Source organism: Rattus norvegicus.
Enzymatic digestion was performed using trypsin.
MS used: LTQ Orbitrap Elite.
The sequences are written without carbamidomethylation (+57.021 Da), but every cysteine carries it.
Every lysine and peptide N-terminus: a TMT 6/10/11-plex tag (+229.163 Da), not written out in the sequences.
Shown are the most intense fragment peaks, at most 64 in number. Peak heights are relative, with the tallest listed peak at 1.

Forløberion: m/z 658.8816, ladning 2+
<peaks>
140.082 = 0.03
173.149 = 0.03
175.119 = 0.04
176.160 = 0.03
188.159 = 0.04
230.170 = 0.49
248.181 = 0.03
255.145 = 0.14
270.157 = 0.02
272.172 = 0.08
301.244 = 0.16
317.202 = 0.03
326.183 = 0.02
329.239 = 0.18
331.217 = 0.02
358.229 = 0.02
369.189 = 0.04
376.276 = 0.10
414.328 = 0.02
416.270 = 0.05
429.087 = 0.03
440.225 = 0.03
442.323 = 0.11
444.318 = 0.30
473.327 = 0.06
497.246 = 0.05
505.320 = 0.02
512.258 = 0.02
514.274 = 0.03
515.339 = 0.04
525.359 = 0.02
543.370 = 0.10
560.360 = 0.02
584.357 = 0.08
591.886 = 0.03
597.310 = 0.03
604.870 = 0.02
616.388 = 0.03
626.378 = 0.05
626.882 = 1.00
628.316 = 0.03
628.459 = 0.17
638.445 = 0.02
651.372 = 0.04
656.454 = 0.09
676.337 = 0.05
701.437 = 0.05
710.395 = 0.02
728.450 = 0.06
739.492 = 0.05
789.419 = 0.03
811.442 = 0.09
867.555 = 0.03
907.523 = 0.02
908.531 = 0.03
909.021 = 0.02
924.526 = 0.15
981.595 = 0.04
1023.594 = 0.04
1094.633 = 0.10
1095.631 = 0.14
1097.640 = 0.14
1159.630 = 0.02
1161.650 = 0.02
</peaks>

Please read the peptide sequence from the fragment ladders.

With a charge of 2+, the precursor at m/z 658.8816 amounts to 1315.749 Da as a neutral molecule.

y series, C-terminal residue first, counted from water plus a proton (19.018):
y1 175.119: +156.101 = R
y2 272.172: +97.053 = P
y4 514.274: +242.102 = a gap that could be N + Q
The whole peptide (MH+) lies 802.48 above the last y ion, matching an open gap

With a proton (1.007) as the starting point, the b ladder from the N-terminus reads:
b1 329.239: +328.232 = V with the terminal +229.16
b2 442.323: +113.084 = L/I
b3 543.370: +101.047 = T
b4 656.454: +113.084 = L/I

Joining the ladders at b 656.454 and y 514.274: 147.04 = M(+15.99)

Partial sequence: VLTLM(ox)(242.102 Da)PR. Any L could be I.

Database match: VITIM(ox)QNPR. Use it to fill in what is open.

- QN: calculated 242.102, observed 242.102
The peptide's calculated mass is 1315.748 Da.

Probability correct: 0.99
Identified fragments:
y1	175.119
cleaved tag	230.170
y2-NH3	255.145
y2	272.172
a1	301.244
b1	329.239
y3-NH3	369.189
a2	414.328
b2	442.323
y4-NH3	497.246
y4	514.274
b3-H2O	525.359
b3	543.370
y5-CH4SO	597.310
precursor-CH4SO++	626.882
a4	628.459
b4-H2O	638.445
b4	656.454
y6-CH4SO	710.395
b5-CH4SO	739.492
y7-CH4SO	811.442
b6-CH4SO	867.555
y8-CH4SO	924.526
b7-CH4SO	981.595